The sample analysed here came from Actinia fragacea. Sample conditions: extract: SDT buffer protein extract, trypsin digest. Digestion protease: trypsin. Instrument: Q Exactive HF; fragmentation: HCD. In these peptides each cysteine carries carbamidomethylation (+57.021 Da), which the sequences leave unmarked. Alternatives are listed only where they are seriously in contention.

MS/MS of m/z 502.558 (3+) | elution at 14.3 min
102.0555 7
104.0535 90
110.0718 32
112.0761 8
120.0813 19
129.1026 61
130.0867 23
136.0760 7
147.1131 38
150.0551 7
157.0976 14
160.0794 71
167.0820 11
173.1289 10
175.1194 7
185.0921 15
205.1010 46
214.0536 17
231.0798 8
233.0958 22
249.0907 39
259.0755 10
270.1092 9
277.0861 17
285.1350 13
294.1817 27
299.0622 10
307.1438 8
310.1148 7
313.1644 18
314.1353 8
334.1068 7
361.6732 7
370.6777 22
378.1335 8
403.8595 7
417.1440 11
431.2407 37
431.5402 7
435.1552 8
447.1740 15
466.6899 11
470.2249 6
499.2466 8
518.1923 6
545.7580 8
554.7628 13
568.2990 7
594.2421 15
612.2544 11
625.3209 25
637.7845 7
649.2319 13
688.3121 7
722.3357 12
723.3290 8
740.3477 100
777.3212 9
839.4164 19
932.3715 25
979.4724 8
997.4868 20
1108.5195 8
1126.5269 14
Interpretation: M[Oxidation]TMEGTVN[Deamidated]GHHFK
Est. probability: 95%
PTMs: oxidation on M1 and deamidation on N8
Chemical formula: C63H96N18O21S2
Monoisotopic mass: 1504.6439 Da
Cleavages seen: 10 of 12
Fragment annotation:
- y1, 147.1131
- y2, 294.1817
- y3, 431.2407
- y4, 568.2990
- y5, 625.3209
- y5^2+, 313.1644
- y6, 740.3477
- y6^2+, 370.6777
- y7, 839.4164
- y9, 997.4868
- y9^2+, 499.2466
- y10, 1126.5269
- b2, 249.0907
- y1-H2O, 129.1026
- y1-NH3, 130.0867
- y9-H2O, 979.4724
- y10-H2O, 1108.5195
- y10-H2O^2+, 554.7628
- b2-CH4SO, 185.0921
- b2-H2O, 231.0798
- b6-H2O, 649.2319
- internal TM-CO, 205.1010
- internal TM, 233.0958
- internal HF, 285.1350
- internal N[Deamidated]GH, 310.1148
- internal N[Deamidated]GHH, 447.1740
- Imm-E, 102.0555
- Imm-M, 104.0535
- Imm-H, 110.0718
- Imm-F, 120.0813